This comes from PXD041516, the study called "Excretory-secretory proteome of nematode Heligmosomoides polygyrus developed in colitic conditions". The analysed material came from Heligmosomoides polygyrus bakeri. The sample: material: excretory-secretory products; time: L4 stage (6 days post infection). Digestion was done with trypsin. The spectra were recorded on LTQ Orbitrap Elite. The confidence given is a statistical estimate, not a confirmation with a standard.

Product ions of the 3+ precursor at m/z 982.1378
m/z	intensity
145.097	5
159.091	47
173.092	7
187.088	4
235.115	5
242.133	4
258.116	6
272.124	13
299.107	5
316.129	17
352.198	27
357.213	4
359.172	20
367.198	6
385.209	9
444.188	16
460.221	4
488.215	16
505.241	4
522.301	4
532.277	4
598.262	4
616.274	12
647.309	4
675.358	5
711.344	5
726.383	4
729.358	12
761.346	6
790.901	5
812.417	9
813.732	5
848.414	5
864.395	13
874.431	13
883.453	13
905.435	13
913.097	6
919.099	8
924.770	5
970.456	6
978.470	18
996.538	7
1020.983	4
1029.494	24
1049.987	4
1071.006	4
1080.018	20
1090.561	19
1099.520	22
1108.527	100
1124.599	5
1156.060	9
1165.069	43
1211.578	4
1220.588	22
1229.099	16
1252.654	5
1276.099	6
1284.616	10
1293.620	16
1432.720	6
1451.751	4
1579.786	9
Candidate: TAWEQLGTTFNDEAQQQLAHH[Oxidation]GLPHV
Confidence in the match: 85%
Mods: oxidation on H21
Chemical formula: C129H190N38O42
Intensity explained: 75%
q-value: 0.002
Protein's organism: Heligmosomoides polygyrus
Order not shown by the fragments: T1-A2, T9-F10, A14-Q15, G22-L23, P24-V26
Matched peaks:
352.198 → y3 +PHV
522.301 → y5 +GL
675.358 → y6 +H[Oxidation]
812.417 → y7 +H
883.453 → y8 +A
996.538 → y9 +L
1124.599 → y10 +Q
1252.654 → y11 +Q
1451.751 → y13 +AQ
726.383 → y13^2
790.901 → y14^2 +E
848.414 → y15^2 +D
905.435 → y16^2 +N
1029.494 → y18^2 +TF
1080.018 → y19^2 +T
1108.527 → y20^2 +G
1165.069 → y21^2 +L
1229.099 → y22^2 +Q
1293.620 → y23^2 +E
924.770 → y24^3 +W
173.092 → b2 +TA
359.172 → b3 +W
488.215 → b4 +E
616.274 → b5 +Q
729.358 → b6 +L
1020.983 → y18-17^2
1071.006 → y19-18^2
1099.520 → y20-18^2
1156.060 → y21-18^2
1220.588 → y22-17^2
1284.616 → y23-18^2
598.262 → b5-18
711.344 → b6-18
970.456 → b9-18
145.097 → a2
460.221 → a4
316.129 → WE internal
444.188 → WEQ internal
159.091 → W immonium